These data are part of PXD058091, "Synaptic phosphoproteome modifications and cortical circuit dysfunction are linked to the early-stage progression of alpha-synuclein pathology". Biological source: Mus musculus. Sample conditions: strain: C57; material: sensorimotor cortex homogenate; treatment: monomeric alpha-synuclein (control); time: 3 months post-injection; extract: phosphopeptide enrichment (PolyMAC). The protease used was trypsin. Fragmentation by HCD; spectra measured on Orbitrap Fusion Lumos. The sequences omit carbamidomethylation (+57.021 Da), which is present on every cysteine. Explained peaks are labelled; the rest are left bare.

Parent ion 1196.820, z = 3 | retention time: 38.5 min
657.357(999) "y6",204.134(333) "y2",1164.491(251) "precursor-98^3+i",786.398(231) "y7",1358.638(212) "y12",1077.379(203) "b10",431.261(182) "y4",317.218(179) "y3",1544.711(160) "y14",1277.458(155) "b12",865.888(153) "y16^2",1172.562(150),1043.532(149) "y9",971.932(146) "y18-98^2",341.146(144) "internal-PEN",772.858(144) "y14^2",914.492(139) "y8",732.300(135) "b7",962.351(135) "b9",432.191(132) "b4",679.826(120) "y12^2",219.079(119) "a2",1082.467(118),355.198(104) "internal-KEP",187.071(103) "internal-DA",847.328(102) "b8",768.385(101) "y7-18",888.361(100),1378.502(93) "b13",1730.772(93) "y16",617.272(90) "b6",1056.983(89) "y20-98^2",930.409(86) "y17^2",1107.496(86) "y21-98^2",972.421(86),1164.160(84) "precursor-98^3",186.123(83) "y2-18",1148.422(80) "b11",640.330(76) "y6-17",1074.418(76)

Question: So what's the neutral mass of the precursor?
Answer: Using (m/z − 1.00728) × 3, the mass is 3587.438 Da.

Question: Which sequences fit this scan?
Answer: DMKGGQDDDDAETGLT[Phospho]EGEGEGEEEKEPENLGK
Confidence: very likely
Other contenders: n/a

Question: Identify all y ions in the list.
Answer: y2, y3, y4, y6, y7, y8, y9, y12, y14, y16 and y17.

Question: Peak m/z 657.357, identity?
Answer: The ion y6 accounts for m/z 657.357: the last 6 residues (PENLGK), charge 1+.

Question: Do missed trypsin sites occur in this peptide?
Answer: Yes, 2; the enzyme did not cut after K3 and K26.